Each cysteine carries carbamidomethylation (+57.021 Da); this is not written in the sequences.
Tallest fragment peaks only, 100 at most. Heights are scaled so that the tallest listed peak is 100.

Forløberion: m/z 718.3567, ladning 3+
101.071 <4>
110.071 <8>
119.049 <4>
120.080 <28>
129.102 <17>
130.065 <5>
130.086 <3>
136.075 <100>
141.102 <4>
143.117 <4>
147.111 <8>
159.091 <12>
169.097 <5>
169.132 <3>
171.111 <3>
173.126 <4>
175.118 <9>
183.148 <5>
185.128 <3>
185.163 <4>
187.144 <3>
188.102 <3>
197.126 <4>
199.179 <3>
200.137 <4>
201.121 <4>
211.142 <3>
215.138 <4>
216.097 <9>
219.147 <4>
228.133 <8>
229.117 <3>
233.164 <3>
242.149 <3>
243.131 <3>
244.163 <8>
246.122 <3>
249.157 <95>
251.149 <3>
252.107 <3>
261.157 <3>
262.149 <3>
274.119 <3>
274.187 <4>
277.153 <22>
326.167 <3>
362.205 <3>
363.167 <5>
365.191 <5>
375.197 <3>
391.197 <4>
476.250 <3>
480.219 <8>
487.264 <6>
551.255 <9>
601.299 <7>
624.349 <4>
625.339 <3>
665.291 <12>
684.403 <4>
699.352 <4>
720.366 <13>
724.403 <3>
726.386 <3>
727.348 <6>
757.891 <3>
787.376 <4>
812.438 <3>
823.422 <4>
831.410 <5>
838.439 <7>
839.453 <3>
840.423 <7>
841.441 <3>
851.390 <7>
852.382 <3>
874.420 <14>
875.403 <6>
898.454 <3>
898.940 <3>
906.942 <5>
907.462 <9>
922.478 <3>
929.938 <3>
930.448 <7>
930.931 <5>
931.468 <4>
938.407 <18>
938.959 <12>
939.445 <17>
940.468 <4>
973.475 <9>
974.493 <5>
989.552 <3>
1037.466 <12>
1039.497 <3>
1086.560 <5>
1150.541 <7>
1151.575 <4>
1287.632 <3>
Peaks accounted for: y1 175.118; y2 262.149; y4 480.219; y5 551.255; y6 665.291; y7 851.390; y8 938.407; y9 1037.466; y10 1150.541; y11 1287.632; y13²⁺ 757.891; y14²⁺ 831.410; y16²⁺ 938.959; b2 277.153; b3 391.197; y6-CH4SO 601.299; y7-CH4SO 787.376; y9-CH4SO 973.475; y10-CH4SO 1086.560; y16-H2O²⁺ 929.938; y16-NH3²⁺ 930.448; a2 249.157; internal NT-CO 188.102; internal IN-CO 200.137; internal NT 216.097; internal IN 228.133; internal FL-CO 233.164; internal SW-CO 246.122; internal HL 251.149; internal NH 252.107; internal FL 261.157; internal SW 274.119; internal TFL 362.205; internal NTF 363.167; internal LNH 365.191; internal INTF 476.250; imm(H) 110.071; imm(F) 120.080; imm(Y) 136.075; imm(W) 159.091
Putative peptide: YINTFLNHLVSWNAAM(+15.99)SR
How sure: 0.99
Modified residues: oxidation on M16; Elemental formula: C97H145N27O27S; Monoisotopic mass: 2152.0524 Da; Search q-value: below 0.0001

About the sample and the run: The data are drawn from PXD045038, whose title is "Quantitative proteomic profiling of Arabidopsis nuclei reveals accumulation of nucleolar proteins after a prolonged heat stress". The sample was obtained from Arabidopsis thaliana. The study asks how heat stress changes the nuclear proteome of Arabidopsis seedlings. Nuclei were isolated from 15-day-old Col-0 seedlings at 22 °C, after 37 °C for 4 h or 24 h, and after 24 h recovery at 22 °C, with three biological replicates each, and analysed by label-free quantification. Conditions of this sample: strain: Col-0; material: seedling nuclei; time: 15-day-old seedlings; medium: MS medium with 1% sucrose; extract: nuclear protein extract. Proteolytic enzyme: trypsin. MS/MS acquired on Q Exactive Plus.